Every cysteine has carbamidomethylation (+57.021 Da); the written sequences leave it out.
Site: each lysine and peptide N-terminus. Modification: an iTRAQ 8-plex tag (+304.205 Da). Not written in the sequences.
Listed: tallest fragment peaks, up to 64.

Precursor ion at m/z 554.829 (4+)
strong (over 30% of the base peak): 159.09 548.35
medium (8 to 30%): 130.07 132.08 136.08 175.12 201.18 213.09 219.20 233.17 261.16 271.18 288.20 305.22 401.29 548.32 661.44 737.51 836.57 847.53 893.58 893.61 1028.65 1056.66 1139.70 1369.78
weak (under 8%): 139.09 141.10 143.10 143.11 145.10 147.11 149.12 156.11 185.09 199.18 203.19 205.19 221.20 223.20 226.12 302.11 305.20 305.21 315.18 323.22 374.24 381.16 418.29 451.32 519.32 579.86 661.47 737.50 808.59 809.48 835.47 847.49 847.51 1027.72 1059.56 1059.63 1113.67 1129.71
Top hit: KVGYTPDWIFLLR
Est. probability: 0.99
Elemental formula: C93[13C]14H166N24[15N]2O24; Matched intensity: 63%; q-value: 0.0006
Annotated peaks:
- immonium Y, 136.08
- immonium W, 159.09
- y1, 175.12
- int(PD-CO), 185.09
- int(PD), 213.09
- int(IF-CO), 233.17
- int(IF), 261.16
- y2-NH3, 271.18
- y2, 288.20
- int(DW), 302.11
- whole tag, 305.21
- int(IFL), 374.24
- y3, 401.29
- y4, 548.35
- y5, 661.44
- b1, 737.51
- a2, 808.59
- b2, 836.57
- y6, 847.53
- b3, 893.61
- b4, 1056.66
- b5-H2O, 1139.70
- b7, 1369.78

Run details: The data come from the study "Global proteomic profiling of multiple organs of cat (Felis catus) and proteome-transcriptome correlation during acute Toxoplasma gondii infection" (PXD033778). The sample originates from Felis catus. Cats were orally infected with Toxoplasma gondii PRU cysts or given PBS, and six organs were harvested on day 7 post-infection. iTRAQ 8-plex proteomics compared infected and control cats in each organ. Recorded for this sample: time: 7 days post-infection. Proteins were subjected to digestion with trypsin. Acquired on TripleTOF 5600.